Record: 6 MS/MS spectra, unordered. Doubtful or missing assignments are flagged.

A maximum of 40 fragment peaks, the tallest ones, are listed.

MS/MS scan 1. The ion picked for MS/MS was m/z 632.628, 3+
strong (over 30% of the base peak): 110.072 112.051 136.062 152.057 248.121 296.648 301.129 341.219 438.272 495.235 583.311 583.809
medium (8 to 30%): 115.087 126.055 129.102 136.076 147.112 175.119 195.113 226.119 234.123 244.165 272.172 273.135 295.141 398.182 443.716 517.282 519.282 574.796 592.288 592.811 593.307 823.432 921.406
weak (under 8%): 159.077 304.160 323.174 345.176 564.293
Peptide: HYPPPPQSAGSSAT[Phospho]PPPK
Estimated probability: 30%
Also possible: HYPPPPQSAGS[Phospho]SATPPPK, 30%; HYPPPPQSAGSS[Phospho]ATPPPK, 30%; HYPPPPQS[Phospho]AGSSATPPPK, 10%
What each peak is, taking the likeliest candidate:
| m/z | ion |
|---|---|
| 110.07 | immonium H |
| 129.10 | y1-H2O |
| 136.08 | immonium Y |
| 147.11 | y1 |
| 159.08 | internal SA |
| 195.11 | internal PP |
| 226.12 | internal PQ |
| 244.17 | y2 |
| 248.12 | b4++ |
| 273.14 | a2 |
| 296.65 | b5++ |
| 301.13 | b2 |
| 323.17 | internal PPQ |
| 341.22 | y3 |
| 345.18 | b6++ |
| 398.18 | b3 |
| 438.27 | y4 |
| 443.72 | b8-H2O++ |
| 495.24 | b4 |
| 564.29 | a5 |
| 592.29 | b5 |
| 823.43 | y9-H3PO4 |
| 921.41 | y9 |

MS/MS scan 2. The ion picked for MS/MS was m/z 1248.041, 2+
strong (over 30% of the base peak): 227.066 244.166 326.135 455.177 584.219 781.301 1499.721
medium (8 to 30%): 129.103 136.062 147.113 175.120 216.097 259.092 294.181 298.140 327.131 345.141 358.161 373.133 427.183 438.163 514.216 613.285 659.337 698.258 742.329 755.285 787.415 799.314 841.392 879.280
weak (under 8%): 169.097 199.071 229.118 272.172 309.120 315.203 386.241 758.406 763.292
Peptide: [Acetyl]-S[Phospho]DVEENTVPASEEVEVSADAAPK
Estimated probability: 99%
Also possible: none
What each peak is:
| m/z | ion |
|---|---|
| 129.10 | y1-H2O |
| 147.11 | y1 |
| 169.10 | internal PA |
| 216.10 | internal NT |
| 227.07 | b2-H3PO4 |
| 229.12 | internal VE |
| 244.17 | y2 |
| 259.09 | internal EE |
| 315.20 | y3 |
| 326.14 | b3-H3PO4 |
| 327.13 | internal ENT-H2O |
| 345.14 | internal ENT |
| 358.16 | internal VEE |
| 373.13 | internal EEN |
| 386.24 | y4 |
| 455.18 | b4-H3PO4 |
| 514.22 | internal PASEE |
| 584.22 | b5-H3PO4 |
| 613.29 | internal PASEEV |
| 659.34 | y7 |
| 698.26 | b6-H3PO4 |
| 758.41 | y8 |
| 799.31 | b7-H3PO4 |
| 879.28 | b7-H2O |
| 1499.72 | y15 |

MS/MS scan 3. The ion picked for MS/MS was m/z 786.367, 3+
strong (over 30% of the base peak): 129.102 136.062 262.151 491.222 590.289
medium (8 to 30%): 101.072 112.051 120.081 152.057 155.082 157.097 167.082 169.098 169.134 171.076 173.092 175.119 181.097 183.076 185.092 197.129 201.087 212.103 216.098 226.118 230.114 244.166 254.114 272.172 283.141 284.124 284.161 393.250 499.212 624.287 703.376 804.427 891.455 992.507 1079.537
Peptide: EATQS[Phospho]PVLTPSSSTSTLVNDSR
Estimated probability: 45%
Also possible: EATQSPVLT[Phospho]PSSSTSTLVNDSR, 30%; EAT[Phospho]QSPVLTPSSSTSTLVNDSR, 5%; EATQSPVLTPS[Phospho]SSTSTLVNDSR, 5%
What each peak is, taking the likeliest candidate:
| m/z | ion |
|---|---|
| 101.07 | immonium Q |
| 157.10 | internal PS-CO |
| 167.08 | internal PS-H2O |
| 169.13 | internal PV-CO |
| 173.09 | a2 |
| 175.12 | y1 |
| 183.08 | b2-H2O |
| 185.09 | internal PS |
| 197.13 | internal PV |
| 201.09 | b2 |
| 212.10 | internal TQ-H2O |
| 230.11 | internal TQ |
| 262.15 | y2 |
| 284.12 | b3-H2O |
| 491.22 | y4 |
| 499.21 | b5-H3PO4 |
| 590.29 | y5 |
| 703.38 | y6 |
| 804.43 | y7 |
| 891.46 | y8 |
| 992.51 | y9 |
| 1079.54 | y10 |

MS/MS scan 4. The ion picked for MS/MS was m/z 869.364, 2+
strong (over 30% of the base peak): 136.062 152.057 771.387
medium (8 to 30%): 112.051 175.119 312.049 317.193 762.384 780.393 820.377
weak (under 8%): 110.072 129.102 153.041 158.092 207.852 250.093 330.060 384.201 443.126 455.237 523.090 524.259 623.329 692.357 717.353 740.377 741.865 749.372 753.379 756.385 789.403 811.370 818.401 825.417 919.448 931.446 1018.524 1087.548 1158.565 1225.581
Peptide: S[Phospho]ASRAS[Phospho]VTTPTSDAAR
Estimated probability: 70%
Also possible: SAS[Phospho]RAS[Phospho]VTTPTSDAAR, 30%
What each peak is, taking the likeliest candidate:
| m/z | ion |
|---|---|
| 158.09 | y1-NH3 |
| 175.12 | y1 |
| 317.19 | y3 |
| 384.20 | b4-H3PO4 |
| 455.24 | b5-H3PO4 |
| 717.35 | y7 |
| 818.40 | y8 |
| 820.38 | precursor-H3PO4++ |
| 919.45 | y9 |
| 1018.52 | y10 |
| 1087.55 | y11-H3PO4 |
| 1158.57 | y12-H3PO4 |

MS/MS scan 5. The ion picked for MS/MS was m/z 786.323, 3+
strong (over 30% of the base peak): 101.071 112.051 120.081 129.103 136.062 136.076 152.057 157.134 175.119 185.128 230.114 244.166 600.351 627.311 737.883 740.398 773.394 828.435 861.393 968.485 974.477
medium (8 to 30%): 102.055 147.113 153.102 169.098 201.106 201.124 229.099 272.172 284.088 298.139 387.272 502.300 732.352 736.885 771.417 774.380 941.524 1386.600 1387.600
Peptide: TQAY[Phospho]NGEVSDDEPMLSTYTR
Estimated probability: 55%
Also possible: TQAYNGEVS[Phospho]DDEPMLSTYTR, 35%
What each peak is, taking the likeliest candidate:
| m/z | ion |
|---|---|
| 101.07 | immonium Q |
| 102.06 | immonium E |
| 136.08 | immonium Y |
| 175.12 | y1 |
| 230.11 | b2 |
| 627.31 | y5 |
| 740.40 | y6 |
| 968.49 | y8 |

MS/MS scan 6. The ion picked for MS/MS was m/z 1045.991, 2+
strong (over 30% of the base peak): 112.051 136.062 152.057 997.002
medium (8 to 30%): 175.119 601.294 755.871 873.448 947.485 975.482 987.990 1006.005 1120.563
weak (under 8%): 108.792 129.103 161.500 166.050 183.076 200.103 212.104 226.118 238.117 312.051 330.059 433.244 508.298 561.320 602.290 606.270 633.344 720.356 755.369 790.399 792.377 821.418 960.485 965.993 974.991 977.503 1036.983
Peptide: TSTTGVSRT[Phospho]PTTTSSAASAAR
Estimated probability: 80%
Also possible: none
What each peak is:
| m/z | ion |
|---|---|
| 175.12 | y1 |
| 602.29 | y13-H3PO4++ |
| 633.34 | y7 |
| 720.36 | y8 |
| 790.40 | b8 |
| 821.42 | y9 |
| 873.45 | b9-H3PO4 |
| 997.00 | precursor-H3PO4++ |
| 1036.98 | precursor-H2O++ |
| 1120.56 | y12 |

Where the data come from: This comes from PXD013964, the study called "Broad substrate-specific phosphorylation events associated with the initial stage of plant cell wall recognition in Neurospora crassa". Organism: Neurospora crassa. Proteins were cut into peptides with trypsin. Instrument used: Q Exactive.